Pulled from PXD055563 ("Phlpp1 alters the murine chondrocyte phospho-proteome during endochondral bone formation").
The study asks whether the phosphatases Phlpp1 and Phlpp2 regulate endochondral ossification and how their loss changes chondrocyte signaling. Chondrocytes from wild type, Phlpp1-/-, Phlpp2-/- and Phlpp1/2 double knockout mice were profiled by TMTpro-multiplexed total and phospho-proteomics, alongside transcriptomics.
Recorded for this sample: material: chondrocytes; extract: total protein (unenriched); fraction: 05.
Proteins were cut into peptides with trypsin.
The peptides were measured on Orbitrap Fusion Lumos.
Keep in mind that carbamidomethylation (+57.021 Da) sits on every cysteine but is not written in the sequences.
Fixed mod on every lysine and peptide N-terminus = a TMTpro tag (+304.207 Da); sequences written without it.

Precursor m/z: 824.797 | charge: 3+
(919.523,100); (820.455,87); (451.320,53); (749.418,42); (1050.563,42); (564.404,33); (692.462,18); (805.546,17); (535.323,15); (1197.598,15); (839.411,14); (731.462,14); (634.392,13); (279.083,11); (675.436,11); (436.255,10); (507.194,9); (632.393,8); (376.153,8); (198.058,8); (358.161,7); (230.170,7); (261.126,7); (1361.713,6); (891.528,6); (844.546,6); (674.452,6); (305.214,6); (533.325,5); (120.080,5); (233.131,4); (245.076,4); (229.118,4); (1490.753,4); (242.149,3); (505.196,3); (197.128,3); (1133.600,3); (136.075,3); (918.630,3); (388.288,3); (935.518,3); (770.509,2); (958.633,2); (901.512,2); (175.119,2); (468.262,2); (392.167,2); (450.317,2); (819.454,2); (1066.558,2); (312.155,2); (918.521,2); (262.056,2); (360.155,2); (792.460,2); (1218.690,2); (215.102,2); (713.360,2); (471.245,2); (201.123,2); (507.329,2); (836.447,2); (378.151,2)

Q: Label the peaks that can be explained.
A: 919.523 b6, 820.455 b5, 451.320 y1, 749.418 b4, 1050.563 b7, 564.404 y2, 692.462 y3, 805.546 y4, 535.323 b2, 1197.598 b8, 634.392 b3, 279.083 int MM(+15.99), 675.436 y3-NH3, 436.255 b1, 507.194 int MM(+15.99)LD, 376.153 int M(+15.99)LD, 358.161 int LDE, 261.126 int M(+15.99)L, 1361.713 b10-CH4SO, 891.528 a6, 674.452 y3-H2O, 305.214 intact tag, 233.131 int M(+15.99)L-CO, 245.076 int DE, 229.118 int LD, 1490.753 b11-CH4SO, 242.149 int LQ, 505.196 int M(+15.99)LDE, 1133.600 b8-CH4SO, 918.630 y5, 901.512 b6-H2O, 392.167 int MM(+15.99)L, 792.460 a5, 215.102 int VD, 471.245 int LDEL, 201.123 int LD-CO, 507.329 a2, 378.151 int VMM(+15.99)

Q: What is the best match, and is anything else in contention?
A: MVVDAVMM(+15.99)LDELLQLK [0.85] / MVVDAVM(+15.99)MLDELLQLK [0.15]

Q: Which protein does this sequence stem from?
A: T-complex protein 1 subunit eta (Cct7, P80313), residues 178 to 193.

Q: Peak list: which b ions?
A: b1, b2, b3, b4, b5, b6, b7 and b8.

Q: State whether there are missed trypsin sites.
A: None present.

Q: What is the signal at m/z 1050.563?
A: m/z 1050.563 represents b7, namely the first 7 residues (MVVDAVM), charge 1+.